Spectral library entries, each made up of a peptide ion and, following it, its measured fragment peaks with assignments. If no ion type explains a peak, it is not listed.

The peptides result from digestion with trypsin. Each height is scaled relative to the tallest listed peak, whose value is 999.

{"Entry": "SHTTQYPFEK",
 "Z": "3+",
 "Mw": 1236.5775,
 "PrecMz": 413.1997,
 "moz": [101.0712, 110.0714, 120.0808, 129.1022, 130.0862, 136.0756, 147.1126, 197.1032, 207.0882, 217.1331, 225.0979, 245.1281, 249.1230, 258.1444, 260.6415, 269.1245, 276.1549, 277.1181, 308.1349, 326.1455, 374.1704, 409.1817, 423.2227, 427.1899, 502.2667, 520.2755, 527.2578, 537.2399, 555.2509, 683.3392],
 "I": [41, 55, 491, 416, 97, 999, 183, 26, 22, 182, 348, 163, 55, 164, 124, 20, 172, 42, 41, 128, 125, 137, 158, 40, 20, 480, 22, 157, 164, 41],
 "assignment": ["imm. Q", "imm. H", "imm. F", "y1-H2O", "y1-NH3", "imm. Y", "y1", "a2", "b2-H2O", "int PF-CO", "b2", "int PF", "int FE-CO", "y2-H2O", "y4²⁺", "b5-H2O²⁺", "y2", "int FE", "b3-H2O", "b3", "int PFE", "b4-H2O", "y3", "b4", "y4-H2O", "y4", "a5", "b5-H2O", "b5", "y5"]}
Chance of being right: 0.99

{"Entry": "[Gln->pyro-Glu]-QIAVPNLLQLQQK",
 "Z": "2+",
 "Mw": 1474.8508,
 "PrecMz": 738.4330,
 "moz": [101.0709, 129.1020, 130.0862, 143.1174, 147.1124, 171.1122, 185.1277, 197.1280, 200.1385, 212.1021, 225.1224, 228.1331, 242.1490, 258.1435, 268.1642, 275.1704, 296.1596, 325.1860, 367.2329, 370.2071, 385.2173, 386.2013, 395.2273, 403.2285, 438.2700, 516.3124, 532.8056, 541.3210, 566.3264, 627.3448, 644.3700, 679.4125, 757.4540, 870.5403, 984.5850, 1064.6029, 1081.6327],
 "I": [47, 162, 71, 101, 122, 37, 38, 70, 54, 290, 38, 40, 39, 51, 82, 46, 296, 233, 193, 48, 43, 82, 76, 45, 92, 133, 40, 245, 85, 77, 157, 95, 191, 138, 108, 77, 999],
 "assignment": ["imm. Q", "y1-H2O", "y1-NH3", "int AV-CO", "y1", "int AV", "int IA", "a2", "int NL-CO", "int PN", "b2", "int NL", "int LQ", "y2-NH3", "a3", "y2", "b3", "int PNL", "a4", "int QLQ", "y3-H2O", "y3-NH3", "b4", "y3", "int PNLL", "y4", "y9-NH3²⁺", "y9²⁺", "int PNLLQ", "y5-NH3", "y5", "int PNLLQL", "y6", "y7", "y8", "y9-NH3", "y9"]}
Chance of being right: 0.99

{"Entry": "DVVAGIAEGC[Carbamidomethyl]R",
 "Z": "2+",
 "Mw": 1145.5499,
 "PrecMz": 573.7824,
 "moz": [143.1177, 157.1333, 158.0918, 171.1125, 175.1187, 185.1283, 187.1075, 215.1024, 228.1336, 242.1488, 314.1698, 392.1701, 592.2491, 705.3328, 762.3536, 833.3909, 932.4582],
 "I": [218, 260, 104, 112, 945, 106, 842, 900, 100, 70, 356, 197, 480, 93, 883, 999, 268],
 "assignment": ["int VA-CO", "int IA-CO", "y1-NH3", "int VA", "y1", "int IA", "a2", "b2", "int VAG", "int AGI", "b3", "y3", "y5", "y6", "y7", "y8", "y9"]}
Chance of being right: 0.99

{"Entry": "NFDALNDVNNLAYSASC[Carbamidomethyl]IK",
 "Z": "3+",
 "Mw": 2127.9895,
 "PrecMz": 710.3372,
 "moz": [120.0811, 129.1024, 130.0863, 136.0757, 147.1125, 228.1344, 229.0930, 230.0773, 234.1236, 245.0919, 260.1970, 262.1186, 300.1544, 329.1448, 343.1612, 377.1452, 406.1399, 414.1970, 420.2268, 431.1553, 448.1815, 507.2589, 561.2663, 578.2958, 665.3278, 773.3134, 790.3354, 828.3909, 872.3761, 889.4023, 899.4283, 1003.4493, 1012.5077, 1100.4563, 1117.4906, 1126.5511, 1240.5908],
 "I": [226, 77, 84, 420, 110, 76, 147, 61, 579, 86, 85, 356, 54, 70, 59, 192, 58, 73, 145, 56, 204, 279, 93, 252, 714, 71, 164, 999, 57, 88, 945, 97, 141, 124, 143, 71, 90],
 "assignment": ["imm. F", "y1-H2O", "y1-NH3", "imm. Y", "y1", "int LN", "int NN", "int ND", "a2", "b2-NH3", "y2", "b2", "int DAL", "int NDV", "int LND", "b3", "int SASC[Carbamidomethyl]", "int DALN", "y3", "b4-NH3", "b4", "y4", "b5", "y5", "y6", "b7-NH3", "b7", "y7", "b8-NH3", "b8", "y8", "b9", "y9", "b10-NH3", "b10", "y10", "y11"]}
Chance of being right: 0.99

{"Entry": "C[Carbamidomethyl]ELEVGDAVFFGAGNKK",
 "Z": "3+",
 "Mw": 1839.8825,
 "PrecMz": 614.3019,
 "moz": [120.0808, 129.1021, 130.0863, 133.0431, 147.1125, 171.1122, 201.1231, 215.1389, 229.1179, 243.1331, 244.0921, 262.0851, 290.0795, 361.2024, 403.1640, 434.7365, 446.2728, 532.2048, 574.3293, 605.8116, 721.3978, 851.4424, 868.4651, 874.3583, 1210.6284, 1211.6221],
 "I": [999, 320, 70, 56, 185, 47, 97, 75, 46, 97, 79, 244, 333, 50, 61, 57, 99, 185, 532, 58, 424, 60, 536, 68, 57, 60],
 "assignment": ["imm. F", "y1-H2O", "y1-NH3", "a1", "y1", "int AV", "int EV-CO", "int EL-CO", "int EV", "int EL", "int GDA", "a2", "b2", "y7²⁺", "b3", "y8²⁺", "y4", "b4", "y6", "y12²⁺", "y7", "y8-NH3", "y8", "b8", "y12", "y12 M+1"]}
Chance of being right: 0.99

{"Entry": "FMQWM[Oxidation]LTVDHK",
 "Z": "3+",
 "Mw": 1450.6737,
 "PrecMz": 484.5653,
 "moz": [101.0710, 104.0529, 110.0714, 120.0808, 129.1022, 130.0861, 147.1126, 159.0913, 173.1281, 187.1435, 197.1279, 201.1227, 215.1387, 251.1209, 253.0934, 260.1057, 266.1604, 279.1151, 284.1715, 287.1505, 315.1450, 381.1861, 399.1989, 407.1734, 498.2664, 581.2993, 599.3137, 712.3978, 859.4274],
 "I": [63, 90, 461, 999, 288, 117, 185, 118, 66, 30, 89, 87, 62, 300, 98, 101, 94, 32, 303, 60, 37, 56, 108, 33, 112, 53, 212, 113, 32],
 "assignment": ["imm. Q", "imm. M", "imm. H", "imm. F", "y1-H2O", "y1-NH3", "y1", "imm. W", "int TV-CO", "int LT-CO", "int LT-H2O", "int TV", "int LT", "a2", "int DH", "int MQ", "y2-H2O", "b2", "y2", "int QW-CO", "int QW", "y3-H2O", "y3", "b3", "y4", "y5-H2O", "y5", "y6", "y7"]}
Chance of being right: 0.99